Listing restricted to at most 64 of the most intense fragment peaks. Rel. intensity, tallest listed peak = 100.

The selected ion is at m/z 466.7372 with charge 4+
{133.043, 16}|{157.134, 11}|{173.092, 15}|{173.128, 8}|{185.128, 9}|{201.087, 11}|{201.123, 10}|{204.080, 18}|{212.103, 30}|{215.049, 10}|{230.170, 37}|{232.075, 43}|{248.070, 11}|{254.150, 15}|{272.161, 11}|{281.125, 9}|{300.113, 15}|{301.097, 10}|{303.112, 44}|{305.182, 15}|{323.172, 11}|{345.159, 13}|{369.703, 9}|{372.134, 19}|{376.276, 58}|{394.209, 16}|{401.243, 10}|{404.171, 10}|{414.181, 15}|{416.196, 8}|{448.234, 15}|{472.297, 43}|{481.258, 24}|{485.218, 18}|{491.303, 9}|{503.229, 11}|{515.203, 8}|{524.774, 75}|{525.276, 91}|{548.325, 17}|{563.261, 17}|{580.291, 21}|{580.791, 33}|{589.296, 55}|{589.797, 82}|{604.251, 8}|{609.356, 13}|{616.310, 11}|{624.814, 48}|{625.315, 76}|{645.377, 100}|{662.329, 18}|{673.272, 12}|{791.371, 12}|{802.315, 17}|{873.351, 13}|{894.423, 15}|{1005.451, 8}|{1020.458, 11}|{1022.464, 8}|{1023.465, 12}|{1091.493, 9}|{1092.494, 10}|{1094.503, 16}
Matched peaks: 376.276: y1 +K[TMT6plex]; 491.303: y2 +D; 548.325: y3 +G; 645.377: y4 +P; 401.243: y5 2+ +R; 481.258: y6 2+ +C[Carbamidomethyl]; 524.774: y7 2+ +S; 589.296: y8 2+ +E; 624.814: y9 2+ +A; 232.075: b2 +AC[Carbamidomethyl]; 303.112: b3 +A; 416.196: b4 +L; 503.229: b5 +S; 616.310: b6 +I; 580.291: y8-H2O 2+; 485.218: b5-H2O; 204.080: a2; 157.134: int(AL-CO); 173.092: int(AE-CO); 173.128: int(LS-CO); 185.128: int(AL); 201.087: int(AE); 201.123: int(LS); 248.070: int(SC[Carbamidomethyl]); 254.150: int(ALS-H2O); 272.161: int(ALS); 345.159: int(C[Carbamidomethyl]AL); 404.171: int(SC[Carbamidomethyl]R); 133.043: imm. C(cam); 230.170: tag ion; 525.276: y7 2+ iso1
Possible peptides:
  AC[Carbamidomethyl]ALSIAESC[Carbamidomethyl]RPGDK[TMT6plex] (99%)
Modified residues: carbamidomethylation on C2, carbamidomethylation on C10 and a TMT 6/10/11-plex tag on K15
Share of listed intensity explained: 58%
Bond coverage: 13 of 14
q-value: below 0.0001
Source protein: Succinate dehydrogenase [ubiquinone] flavoprotein subunit, mitochondrial (Sdha, Q8K2B3)
Residues: 466-480
Observed mass: 1862.920 Da
Stretches of unproven order: A1-C2

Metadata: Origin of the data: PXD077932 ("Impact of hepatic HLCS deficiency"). Sample from Mus musculus. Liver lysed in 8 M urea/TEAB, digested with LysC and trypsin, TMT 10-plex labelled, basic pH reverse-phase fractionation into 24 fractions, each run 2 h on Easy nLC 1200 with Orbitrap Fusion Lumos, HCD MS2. Sample conditions: run type: fraction series; material: liver; genotype: Hlcs floxed; time: 24 h fasted; tmt mix: eGFP-injected control and iCre-injected Hlcs liver knockout; fraction: 22. The digesting enzyme was trypsin. Instrument: Orbitrap Fusion Lumos; fragmentation: HCD.